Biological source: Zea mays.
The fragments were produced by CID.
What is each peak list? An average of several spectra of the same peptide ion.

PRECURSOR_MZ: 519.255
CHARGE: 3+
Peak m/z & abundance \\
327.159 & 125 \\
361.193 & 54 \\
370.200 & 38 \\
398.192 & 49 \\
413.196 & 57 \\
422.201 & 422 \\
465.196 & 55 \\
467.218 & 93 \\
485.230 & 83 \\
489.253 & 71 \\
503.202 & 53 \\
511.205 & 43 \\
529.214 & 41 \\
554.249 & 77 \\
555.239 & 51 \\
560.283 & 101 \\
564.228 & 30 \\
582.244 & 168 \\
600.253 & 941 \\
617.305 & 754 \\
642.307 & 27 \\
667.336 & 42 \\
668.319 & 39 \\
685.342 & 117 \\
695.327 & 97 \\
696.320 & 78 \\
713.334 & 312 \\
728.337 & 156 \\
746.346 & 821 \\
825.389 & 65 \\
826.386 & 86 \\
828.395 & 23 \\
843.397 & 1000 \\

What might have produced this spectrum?
PSAAASDLPEGAQWR (confident)

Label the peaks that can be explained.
[(843.397, "y7"), (600.253, "b7"), (746.346, "y6"), (617.305, "y5"), (422.201, "y7^2"), (713.334, "b8"), (582.244, "b7-H2O"), (728.337, "y6-H2O"), (327.159, "b4"), (685.342, "a8"), (560.283, "y4"), (695.327, "b8-H2O"), (467.218, "b6-H2O"), (826.386, "y7-NH3"), (485.230, "b6"), (696.320, "b8-H2O isotope"), (489.253, "y3"), (825.389, "y7-H2O"), (413.196, "y7-H2O^2"), (361.193, "y2"), (398.192, "b5"), (370.200, "a5"), (642.307, "y12-NH3^2")]

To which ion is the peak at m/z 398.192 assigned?
At m/z 398.192: b5, corresponding to the first 5 residues (PSAAA), charge 1+.

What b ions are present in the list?
b4, b5, b6, b7 and b8.

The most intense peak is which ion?
The signal at m/z 843.397 is annotated y7: the last 7 residues (PEGAQWR), charge 1+.